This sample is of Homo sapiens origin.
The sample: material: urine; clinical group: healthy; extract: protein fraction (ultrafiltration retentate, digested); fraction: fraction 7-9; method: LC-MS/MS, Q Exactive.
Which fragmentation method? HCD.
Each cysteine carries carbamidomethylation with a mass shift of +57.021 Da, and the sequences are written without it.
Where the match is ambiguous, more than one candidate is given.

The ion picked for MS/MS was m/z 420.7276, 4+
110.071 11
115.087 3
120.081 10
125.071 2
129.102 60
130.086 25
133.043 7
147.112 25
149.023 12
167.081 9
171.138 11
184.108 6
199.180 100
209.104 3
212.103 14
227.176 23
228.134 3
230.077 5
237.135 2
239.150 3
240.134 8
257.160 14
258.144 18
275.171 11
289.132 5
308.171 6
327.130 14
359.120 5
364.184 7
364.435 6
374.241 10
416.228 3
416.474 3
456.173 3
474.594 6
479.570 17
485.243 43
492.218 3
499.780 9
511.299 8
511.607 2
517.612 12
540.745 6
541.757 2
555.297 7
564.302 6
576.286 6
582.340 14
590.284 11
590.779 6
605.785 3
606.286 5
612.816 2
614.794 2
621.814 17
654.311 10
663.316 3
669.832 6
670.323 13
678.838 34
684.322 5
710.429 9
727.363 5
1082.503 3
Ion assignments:
mz,ion
110.071,immonium H
129.102,y1-18
130.086,y1-17
133.043,immonium C(cam)
147.112,y1
184.108,internal PN-28
199.180,a2
209.104,internal AH
212.103,internal PN
227.176,b2
228.134,internal VQ
230.077,internal ND
237.135,internal HV
257.160,y2-18
258.144,y2-17
275.171,y2
289.132,internal CK
308.171,internal AHV
327.130,internal PND
359.120,internal NDE
364.184,y12^4
364.435,y12^4 iso1
374.241,y3
416.228,prec-18^4
416.474,prec-17^4
456.173,internal PNDE
485.243,y12^3
499.780,y8^2
511.299,y4
555.297,y9-18^2
564.302,y9^2
582.340,y5
612.816,y10-18^2
621.814,y10^2
669.832,y11-18^2
670.323,y11-17^2
678.838,y11^2
710.429,y6
727.363,y12^2
Suggested sequence: ILPNDECKKAHVQK
Match probability: 99%
Modified residues: only the fixed ones
Monoisotopic mass: 1678.8825 Da
Error: -0.7 ppm
Share of listed intensity explained: 78%
Taxon: Homo sapiens